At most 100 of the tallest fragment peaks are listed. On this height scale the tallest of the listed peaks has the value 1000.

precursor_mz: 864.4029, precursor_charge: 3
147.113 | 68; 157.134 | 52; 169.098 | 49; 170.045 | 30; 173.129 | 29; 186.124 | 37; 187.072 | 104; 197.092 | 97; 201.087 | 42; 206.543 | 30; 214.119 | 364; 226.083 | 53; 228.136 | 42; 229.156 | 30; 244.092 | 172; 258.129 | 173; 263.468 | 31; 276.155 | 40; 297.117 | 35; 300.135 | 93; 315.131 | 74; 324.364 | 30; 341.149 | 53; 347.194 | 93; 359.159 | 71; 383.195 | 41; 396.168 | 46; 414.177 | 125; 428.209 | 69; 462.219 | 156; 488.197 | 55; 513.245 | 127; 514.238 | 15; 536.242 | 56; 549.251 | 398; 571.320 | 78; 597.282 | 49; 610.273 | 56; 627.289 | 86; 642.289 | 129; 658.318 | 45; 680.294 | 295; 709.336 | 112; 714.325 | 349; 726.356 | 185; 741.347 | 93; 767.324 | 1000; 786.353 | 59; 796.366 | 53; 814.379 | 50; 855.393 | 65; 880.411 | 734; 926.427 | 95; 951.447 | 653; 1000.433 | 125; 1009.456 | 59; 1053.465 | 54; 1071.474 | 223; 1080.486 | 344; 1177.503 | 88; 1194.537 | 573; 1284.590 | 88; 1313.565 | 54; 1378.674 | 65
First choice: VNPW[+15.9949]NVEATGEALNEALSMSDAEK (likely, 70%) / VNP[+15.9949]WNVEATGEALNEALSMSDAEK (long shot, 5%)
The site of the modification is ambiguous.
Neutral mass: 2590.187 Da
Fragment matches (top candidate): y1 (147.113) | y2 (276.155) | y3 (347.194) | y4 (462.219) | y5 (549.251) | y6 (680.294) | y7 (767.324) | y8 (880.411) | y9 (951.447) | y10 (1080.486) | y11 (1194.537) | b2 (214.119) | b4 (513.245) | b5 (627.289) | b6 (726.356) | b7 (855.393) | b8 (926.427) | b12 (1284.590) | y11-NH3 (1177.503) | b2-NH3 (197.092) | b6-NH3 (709.336) | a2 (186.124) | internal GE (187.072) | internal EA (201.087) | internal NE-H2O (226.083) | internal LN (228.136) | internal NE (244.092) | internal NEA-H2O (297.117) | internal PW[+15.9949] (300.135) | internal NEA (315.131) | internal EATG (359.159) | internal NPW[+15.9949] (414.177) | internal PW[+15.9949]NVE (642.289)

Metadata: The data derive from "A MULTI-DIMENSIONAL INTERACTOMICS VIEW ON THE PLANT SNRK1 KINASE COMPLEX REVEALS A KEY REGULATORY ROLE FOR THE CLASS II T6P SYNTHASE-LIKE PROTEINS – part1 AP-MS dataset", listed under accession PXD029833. The sample is from Arabidopsis thaliana. enzyme=trypsin.